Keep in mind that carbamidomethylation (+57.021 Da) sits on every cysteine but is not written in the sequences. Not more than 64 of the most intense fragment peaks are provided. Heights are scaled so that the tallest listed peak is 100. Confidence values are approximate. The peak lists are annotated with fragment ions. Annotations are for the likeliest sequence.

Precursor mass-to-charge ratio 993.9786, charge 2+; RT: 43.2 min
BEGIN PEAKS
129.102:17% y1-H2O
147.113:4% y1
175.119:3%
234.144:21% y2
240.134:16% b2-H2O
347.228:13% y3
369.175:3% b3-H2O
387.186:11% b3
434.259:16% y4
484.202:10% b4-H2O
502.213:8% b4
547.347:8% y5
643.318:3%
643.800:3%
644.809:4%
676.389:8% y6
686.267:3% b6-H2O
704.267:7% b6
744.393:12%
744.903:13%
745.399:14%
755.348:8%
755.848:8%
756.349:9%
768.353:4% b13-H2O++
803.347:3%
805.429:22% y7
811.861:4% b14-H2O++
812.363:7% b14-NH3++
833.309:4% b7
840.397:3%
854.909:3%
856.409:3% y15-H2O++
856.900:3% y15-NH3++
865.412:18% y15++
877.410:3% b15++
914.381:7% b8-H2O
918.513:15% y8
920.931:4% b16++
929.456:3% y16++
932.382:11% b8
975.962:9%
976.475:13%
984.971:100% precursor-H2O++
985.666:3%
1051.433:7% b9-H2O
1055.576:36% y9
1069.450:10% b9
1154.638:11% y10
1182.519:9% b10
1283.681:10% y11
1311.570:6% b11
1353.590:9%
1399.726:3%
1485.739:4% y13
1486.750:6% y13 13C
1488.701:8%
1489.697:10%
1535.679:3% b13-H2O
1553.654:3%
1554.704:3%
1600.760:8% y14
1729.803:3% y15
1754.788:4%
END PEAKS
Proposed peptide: EKEDSDEVHLEELSLSK
How sure: 99%
Alternative assignments: n/a
Theoretical neutral mass: 1985.9429 Da | Matched intensity: 76% | Backbone bonds with an ion: 15 of 16 | From protein: Lymphocyte-specific protein 1 (LSP1, P33241) | Organism: Homo sapiens | Order not shown by the fragments: S5-D6

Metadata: Organism: Homo sapiens. The fragmentation method was HCD.